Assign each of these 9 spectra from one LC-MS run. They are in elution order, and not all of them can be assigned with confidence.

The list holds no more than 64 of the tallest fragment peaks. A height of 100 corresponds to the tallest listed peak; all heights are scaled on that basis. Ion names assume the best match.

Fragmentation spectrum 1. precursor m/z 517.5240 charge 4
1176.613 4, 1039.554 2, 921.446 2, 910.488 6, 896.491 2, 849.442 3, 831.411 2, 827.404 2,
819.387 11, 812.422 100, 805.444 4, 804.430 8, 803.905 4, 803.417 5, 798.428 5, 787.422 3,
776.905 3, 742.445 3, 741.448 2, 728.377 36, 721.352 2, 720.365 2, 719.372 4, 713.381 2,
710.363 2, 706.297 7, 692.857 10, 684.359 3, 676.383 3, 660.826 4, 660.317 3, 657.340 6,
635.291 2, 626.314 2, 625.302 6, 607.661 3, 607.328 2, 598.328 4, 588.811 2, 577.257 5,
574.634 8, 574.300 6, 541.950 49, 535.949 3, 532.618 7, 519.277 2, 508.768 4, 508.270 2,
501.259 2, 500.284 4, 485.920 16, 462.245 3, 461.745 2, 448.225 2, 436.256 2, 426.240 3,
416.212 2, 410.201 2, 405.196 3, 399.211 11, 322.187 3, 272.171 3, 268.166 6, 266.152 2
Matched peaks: b4 399.211, b6 625.302, b8 827.404, b10 1039.554, b11 1176.613, b11^2 588.811, b12^2 657.340, b13^2 692.857, b13^3 462.245, b14^2 728.377, b14^3 485.920, b15^2 776.905, b16^2 812.422, b16^3 541.950, b17^3 574.300, b18^2 910.488, b18^3 607.328, y5-18 426.240, b8-18^2 405.196, b9-18^2 461.745, b14-18^2 719.372, b16-18^2 803.417, b16-17^2 803.905, internal PAP 266.152, internal APV 268.166, internal PAPVA 436.256, b17^3 iso1 574.634, b18^3 iso1 607.661
Top hit: RGQGPETTIVHHAAPAPVAAS - firm
Modifications: none
Molecular formula: C89H143N29O28
Theoretical neutral mass: 2066.0657 Da
Cleavages seen: 12 of 20
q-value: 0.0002
Neutral mass: 2066.067 Da

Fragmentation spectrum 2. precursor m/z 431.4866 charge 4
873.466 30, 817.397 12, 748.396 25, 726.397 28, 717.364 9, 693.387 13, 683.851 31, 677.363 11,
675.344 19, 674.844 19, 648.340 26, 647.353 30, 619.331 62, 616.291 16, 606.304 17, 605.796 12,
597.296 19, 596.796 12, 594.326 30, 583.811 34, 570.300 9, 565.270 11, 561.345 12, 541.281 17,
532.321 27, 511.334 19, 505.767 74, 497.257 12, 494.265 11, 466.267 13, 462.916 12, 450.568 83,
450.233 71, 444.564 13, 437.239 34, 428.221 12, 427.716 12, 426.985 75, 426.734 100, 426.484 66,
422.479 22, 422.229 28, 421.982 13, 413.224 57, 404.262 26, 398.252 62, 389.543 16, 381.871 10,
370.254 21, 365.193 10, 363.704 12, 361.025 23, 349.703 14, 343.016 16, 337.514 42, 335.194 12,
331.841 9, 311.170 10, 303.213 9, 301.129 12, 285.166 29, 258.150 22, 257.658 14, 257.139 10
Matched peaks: y2 303.213, y3 404.262, y4 532.321, y5^2 335.194, y6 726.397, y6^2 363.704, y7 873.466, y7^2 437.239, y8^2 505.767, y8^3 337.514, y10^2 583.811, y10^3 389.543, y11^2 619.331, y11^3 413.224, y12^2 683.851, y4-18^2 257.658, y4-17^2 258.150, y8-17^2 497.257, y12-18^2 674.844, y12-17^2 675.344, b4-18 466.267, b6-18 594.326, b7-18 693.387, parent-18^4 426.484, parent-17^4 426.734, internal AGVH 365.193, parent-17^4 iso1 426.985
Top hit: QLLEAGVHFGHQTKR with an M+2 precursor - firm
Modifications: none
Molecular formula: C76H121N25O21
Theoretical neutral mass: 1719.9169 Da
Cleavages seen: 10 of 14
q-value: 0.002
Neutral mass: 1721.917 Da (M+2 peak)

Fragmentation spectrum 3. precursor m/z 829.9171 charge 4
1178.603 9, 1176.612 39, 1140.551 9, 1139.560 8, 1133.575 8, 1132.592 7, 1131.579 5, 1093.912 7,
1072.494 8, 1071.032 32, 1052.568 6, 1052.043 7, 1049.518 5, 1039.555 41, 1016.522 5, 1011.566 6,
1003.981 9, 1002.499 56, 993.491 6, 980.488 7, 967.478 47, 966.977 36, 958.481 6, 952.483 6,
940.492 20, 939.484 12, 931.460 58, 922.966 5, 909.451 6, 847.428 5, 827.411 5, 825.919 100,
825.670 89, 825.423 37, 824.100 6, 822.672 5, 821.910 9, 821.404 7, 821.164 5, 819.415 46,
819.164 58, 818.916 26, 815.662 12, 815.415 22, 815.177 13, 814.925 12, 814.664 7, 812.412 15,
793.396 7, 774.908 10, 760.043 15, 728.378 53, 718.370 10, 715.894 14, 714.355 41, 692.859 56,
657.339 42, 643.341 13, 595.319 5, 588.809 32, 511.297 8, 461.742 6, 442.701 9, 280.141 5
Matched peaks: y5 511.297, y17^2 847.428, y19^2 931.460, y20^2 966.977, y21^2 1002.499, y22^2 1071.032, y22^3 714.355, y23^2 1139.560, y23^3 760.043, b8 827.411, b9 940.492, b10 1039.555, b11 1176.612, b11^2 588.809, b12^2 657.339, b13^2 692.859, b14^2 728.378, b16^2 812.412, y20-17^2 958.481, y21-18^2 993.491, b9-18^2 461.742, b21-17^2 1016.522, a10 1011.566, parent-18^4 825.423, parent-17^4 825.670, internal HAA 280.141, parent-17^4 iso1 825.919, y20^2 iso1 967.478
Top hit: RGQGPETTIVHHAAPAPVAASVGVEYTAPAAPR with a calcium ion in place of two protons (+37.947 Da); the site is not settled - tentative
Neutral mass: 3315.639 Da

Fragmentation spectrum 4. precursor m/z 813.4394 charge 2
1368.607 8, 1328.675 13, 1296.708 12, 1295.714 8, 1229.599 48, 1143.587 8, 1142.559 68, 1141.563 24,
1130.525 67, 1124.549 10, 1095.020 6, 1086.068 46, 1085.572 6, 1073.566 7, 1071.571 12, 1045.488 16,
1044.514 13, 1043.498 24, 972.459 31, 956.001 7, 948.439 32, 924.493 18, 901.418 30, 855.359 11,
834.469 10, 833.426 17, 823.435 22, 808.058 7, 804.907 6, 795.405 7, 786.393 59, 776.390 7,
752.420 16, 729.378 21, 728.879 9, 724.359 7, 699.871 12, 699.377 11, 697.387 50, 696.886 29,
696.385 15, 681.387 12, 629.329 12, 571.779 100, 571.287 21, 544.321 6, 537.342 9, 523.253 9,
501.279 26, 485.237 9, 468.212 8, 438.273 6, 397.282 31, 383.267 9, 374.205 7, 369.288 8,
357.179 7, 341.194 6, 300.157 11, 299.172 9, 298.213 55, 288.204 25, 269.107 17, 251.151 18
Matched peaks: y4 501.279, y6 729.378, y7 786.393, y8 901.418, y9 972.459, y10 1043.498, y11 1130.525, y12 1229.599, y13 1328.675, b3 298.213, b4 397.282, a4 369.288
Top hit: AILVVSAADGPMPQTR - firm
Modifications: none
Molecular formula: C70H120N20O22S
Theoretical neutral mass: 1624.8607 Da
Cleavages seen: 9 of 15
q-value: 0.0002
Neutral mass: 1624.864 Da

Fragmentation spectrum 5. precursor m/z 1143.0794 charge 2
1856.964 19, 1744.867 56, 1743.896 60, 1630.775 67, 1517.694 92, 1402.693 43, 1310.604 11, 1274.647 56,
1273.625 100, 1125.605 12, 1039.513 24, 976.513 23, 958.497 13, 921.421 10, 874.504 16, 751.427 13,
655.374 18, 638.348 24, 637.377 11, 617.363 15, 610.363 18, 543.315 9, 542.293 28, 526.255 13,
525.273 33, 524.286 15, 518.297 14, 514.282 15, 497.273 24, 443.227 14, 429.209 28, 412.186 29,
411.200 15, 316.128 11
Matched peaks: y4 518.297, y5 617.363, y11 1273.625, y12 1402.693, y13 1517.694, y14 1630.775, y15 1743.896, y16 1856.964, b4 316.128, b5 429.209, b6 542.293, b7 655.374, y17-18^2 976.513, b5-18 411.200, b5-17 412.186, b6-18 524.286, b6-17 525.273, b7-18 637.377, b7-17 638.348, b8-17 751.427
Top hit: SGGNLLLLDEPTN[Deamidated]DLDVETLR - fair
Neutral mass: 2284.144 Da

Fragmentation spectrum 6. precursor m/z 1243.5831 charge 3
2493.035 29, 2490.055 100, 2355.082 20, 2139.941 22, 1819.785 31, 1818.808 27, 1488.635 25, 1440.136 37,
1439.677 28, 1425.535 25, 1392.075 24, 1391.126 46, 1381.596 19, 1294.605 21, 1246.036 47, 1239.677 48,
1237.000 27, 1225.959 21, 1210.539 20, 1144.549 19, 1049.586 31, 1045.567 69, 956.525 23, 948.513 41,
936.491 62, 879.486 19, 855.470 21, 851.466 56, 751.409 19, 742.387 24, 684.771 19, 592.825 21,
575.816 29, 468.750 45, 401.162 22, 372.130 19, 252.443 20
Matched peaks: y9 851.466, y10 948.513, y11 1045.567, y13 1239.677, b4 401.162, b16 1818.808, b23 2490.055, b26^2 1391.126, b23-17^2 1237.000
Top hit: GLDDIEMDDVDMDRVVGLDGEEAPPPPPPPAQGITA - tentative
Neutral mass: 3727.727 Da

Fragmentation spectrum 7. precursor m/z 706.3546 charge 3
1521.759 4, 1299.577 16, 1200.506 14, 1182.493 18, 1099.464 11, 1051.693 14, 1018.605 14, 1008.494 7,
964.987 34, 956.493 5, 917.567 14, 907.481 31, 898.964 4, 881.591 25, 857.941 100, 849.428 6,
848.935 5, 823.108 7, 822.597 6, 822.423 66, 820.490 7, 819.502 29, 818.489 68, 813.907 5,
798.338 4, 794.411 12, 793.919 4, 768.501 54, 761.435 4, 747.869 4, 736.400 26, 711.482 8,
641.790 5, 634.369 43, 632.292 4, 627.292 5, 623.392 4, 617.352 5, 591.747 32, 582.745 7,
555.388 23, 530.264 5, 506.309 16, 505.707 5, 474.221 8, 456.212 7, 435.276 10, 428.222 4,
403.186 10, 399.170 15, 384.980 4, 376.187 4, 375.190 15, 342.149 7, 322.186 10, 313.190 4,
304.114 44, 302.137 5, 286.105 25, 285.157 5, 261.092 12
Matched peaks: y2 322.186, y3 435.276, y4 506.309, y5 634.369, y7 818.489, y8 917.567, y9 1018.605, y15^2 793.919, y16^2 822.423, y17^2 857.941, y18^2 907.481, y19^2 964.987, y20^2 1008.494, b3 304.114, b4 403.186, b5 474.221, b12 1099.464, b13 1200.506, b14 1299.577, y5-17 617.352, y16-17^2 813.907, y17-18^2 848.935, y17-17^2 849.428, y18-17^2 898.964, y19-17^2 956.493, b3-18 286.105, b5-18 456.212, b13-18 1182.493, a4 375.190, internal SDV 302.137, internal LAQ 313.190
Top hit: TSDVAGDGTTTATVLAQAIFR and a sodium ion in place of a proton (+21.982 Da), position not fixed by the fragments - good
Neutral mass: 2116.042 Da

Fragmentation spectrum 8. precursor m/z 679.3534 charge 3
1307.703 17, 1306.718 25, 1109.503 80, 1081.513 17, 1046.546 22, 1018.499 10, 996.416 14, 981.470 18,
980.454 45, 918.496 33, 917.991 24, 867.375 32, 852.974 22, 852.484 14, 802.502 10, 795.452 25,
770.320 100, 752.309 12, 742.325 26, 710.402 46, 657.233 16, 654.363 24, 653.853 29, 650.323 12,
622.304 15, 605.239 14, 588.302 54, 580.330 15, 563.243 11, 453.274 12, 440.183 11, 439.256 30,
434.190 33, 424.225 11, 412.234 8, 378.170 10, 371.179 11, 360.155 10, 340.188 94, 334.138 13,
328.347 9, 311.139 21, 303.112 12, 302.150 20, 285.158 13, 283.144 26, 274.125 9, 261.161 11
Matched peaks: y7 802.502, y9 1046.546, y10^2 580.330, y11 1306.718, y11^2 653.853, y12^2 710.402, y14^2 795.452, y15^2 852.974, y16^2 918.496
Top hit: AEMN[Deamidated]GIIFIDEIDKIASR - fair; AEMNGIIFIDEIDKIASR with an M+1 precursor - speculative
Neutral mass: 2035.038 Da

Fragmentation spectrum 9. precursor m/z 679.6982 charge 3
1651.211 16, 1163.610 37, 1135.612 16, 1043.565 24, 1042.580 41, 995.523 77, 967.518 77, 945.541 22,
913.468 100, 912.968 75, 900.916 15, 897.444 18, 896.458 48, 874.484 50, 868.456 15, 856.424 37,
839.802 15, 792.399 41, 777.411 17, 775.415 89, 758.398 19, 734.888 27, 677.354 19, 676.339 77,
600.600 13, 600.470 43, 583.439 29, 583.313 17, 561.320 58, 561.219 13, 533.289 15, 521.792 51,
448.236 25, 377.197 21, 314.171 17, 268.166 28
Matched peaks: y3 377.197, y4 448.236, y5 561.320, y6 676.339, y7 775.415, y8 874.484, y10 1042.580, y10^2 521.792, y15^2 792.399, y16^2 856.424, y17^2 912.968, b8 896.458, b9 995.523, b11 1163.610, y7-17 758.398, a8 868.456, a9 967.518, a11 1135.612, internal VPA 268.166, internal VVD 314.171, y17^2 iso1 913.468
Top hit: VLLQDFTGVPAVVDLAAMR + a sodium ion in place of a proton (+21.982 Da) (site open) - good
Neutral mass: 2036.073 Da

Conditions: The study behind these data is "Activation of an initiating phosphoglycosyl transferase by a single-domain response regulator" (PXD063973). The sample is from Myxococcus xanthus DK 1622. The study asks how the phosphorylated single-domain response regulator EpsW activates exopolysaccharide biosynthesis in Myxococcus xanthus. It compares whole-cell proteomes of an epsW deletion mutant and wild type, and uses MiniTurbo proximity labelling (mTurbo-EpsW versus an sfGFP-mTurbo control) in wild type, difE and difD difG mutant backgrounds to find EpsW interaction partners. Recorded for this sample: strain: DK1622 background; material: cells. The enzyme used for digestion was trypsin. The fragmentation method was HCD, and the measurements were made on Orbitrap Exploris 480.